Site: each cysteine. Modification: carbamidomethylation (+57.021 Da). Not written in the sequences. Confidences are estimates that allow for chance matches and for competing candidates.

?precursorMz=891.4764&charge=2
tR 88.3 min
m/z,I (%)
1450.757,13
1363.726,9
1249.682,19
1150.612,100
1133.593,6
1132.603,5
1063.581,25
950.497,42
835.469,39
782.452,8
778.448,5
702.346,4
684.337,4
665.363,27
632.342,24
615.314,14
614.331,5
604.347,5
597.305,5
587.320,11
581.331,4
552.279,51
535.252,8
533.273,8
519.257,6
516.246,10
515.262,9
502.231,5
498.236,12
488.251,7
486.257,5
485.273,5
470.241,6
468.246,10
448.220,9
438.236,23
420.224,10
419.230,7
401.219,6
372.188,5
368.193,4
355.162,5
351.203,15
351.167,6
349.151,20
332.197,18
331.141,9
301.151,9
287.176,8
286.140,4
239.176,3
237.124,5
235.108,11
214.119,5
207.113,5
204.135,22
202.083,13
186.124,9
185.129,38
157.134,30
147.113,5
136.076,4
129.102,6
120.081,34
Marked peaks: {"147.113": "y1", "204.135": "y2", "351.203": "y3", "438.236": "y4", "552.279": "y5", "665.363": "y6", "778.448": "y7", "835.469": "y8", "950.497": "y9", "1063.581": "y10", "1150.612": "y11", "1249.682": "y12", "1363.726": "y13", "1450.757": "y14", "185.129": "b2", "332.197": "b3", "419.230": "b4", "533.273": "b5", "632.342": "b6", "129.102": "y1-H2O", "186.124": "y2-H2O", "420.224": "y4-H2O", "535.252": "y5-NH3", "1132.603": "y11-H2O", "1133.593": "y11-NH3", "401.219": "b4-H2O", "515.262": "b5-H2O", "516.246": "b5-NH3", "614.331": "b6-H2O", "615.314": "b6-NH3", "702.346": "b7-NH3", "157.134": "a2", "604.347": "a6", "202.083": "internal SN", "207.113": "internal FS-CO", "214.119": "internal NV", "235.108": "internal FS", "286.140": "internal LDG", "301.151": "internal SNV", "331.141": "internal FSN-H2O", "349.151": "internal FSN", "448.220": "internal FSNV", "120.081": "immonium F"}
First choice: ALFSNVSLDGLINSFGK
Confidence: 99%
Modifications: none
Chemical formula: C81H128N20O25
Mass error: +1.3 ppm
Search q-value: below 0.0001
From protein: DUF5644 domain-containing protein (SMUL_1336, A0AA86E2A7)
Measured neutral mass: 1780.938 Da
Residues whose order the peaks leave open: A1-L2

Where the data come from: Species in the dataset: Sulfurospirillum multivorans and Sulfurospirillum cavolei NBRC 109482. Conditions of this sample: material: cells; extract: crude extract, short SDS gel cleanup. Digestion protease: trypsin. Instrument: Orbitrap Fusion (fragmentation by HCD).